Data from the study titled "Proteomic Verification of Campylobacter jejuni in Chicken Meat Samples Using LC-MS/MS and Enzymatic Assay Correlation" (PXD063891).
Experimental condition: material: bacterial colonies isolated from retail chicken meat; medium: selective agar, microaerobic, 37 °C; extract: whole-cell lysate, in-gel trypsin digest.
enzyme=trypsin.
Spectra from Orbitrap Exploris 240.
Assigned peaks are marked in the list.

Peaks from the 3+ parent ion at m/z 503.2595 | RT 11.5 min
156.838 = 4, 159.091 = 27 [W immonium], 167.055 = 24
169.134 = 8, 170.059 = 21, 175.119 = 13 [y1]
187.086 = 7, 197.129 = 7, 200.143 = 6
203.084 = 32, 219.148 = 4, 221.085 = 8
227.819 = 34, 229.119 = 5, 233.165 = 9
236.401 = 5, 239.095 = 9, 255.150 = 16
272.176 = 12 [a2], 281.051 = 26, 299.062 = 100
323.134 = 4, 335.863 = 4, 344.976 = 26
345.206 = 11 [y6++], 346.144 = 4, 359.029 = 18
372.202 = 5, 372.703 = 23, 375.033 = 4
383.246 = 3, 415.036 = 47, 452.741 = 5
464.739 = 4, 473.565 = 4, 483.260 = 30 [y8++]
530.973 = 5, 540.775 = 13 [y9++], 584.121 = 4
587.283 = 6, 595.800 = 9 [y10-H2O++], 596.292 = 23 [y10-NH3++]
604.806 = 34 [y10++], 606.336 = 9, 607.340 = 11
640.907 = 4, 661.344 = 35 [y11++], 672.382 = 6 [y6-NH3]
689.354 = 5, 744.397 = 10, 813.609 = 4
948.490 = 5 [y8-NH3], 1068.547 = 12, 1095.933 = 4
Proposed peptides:
1. WLQDFESALSRR 0.99
Modified residues: none; Chemical formula: C67H102N20O20; Calculated monoisotopic mass: 1506.7579 Da; Error: -0.8 ppm; Share of listed intensity explained: 28%; Bond coverage: 6 of 11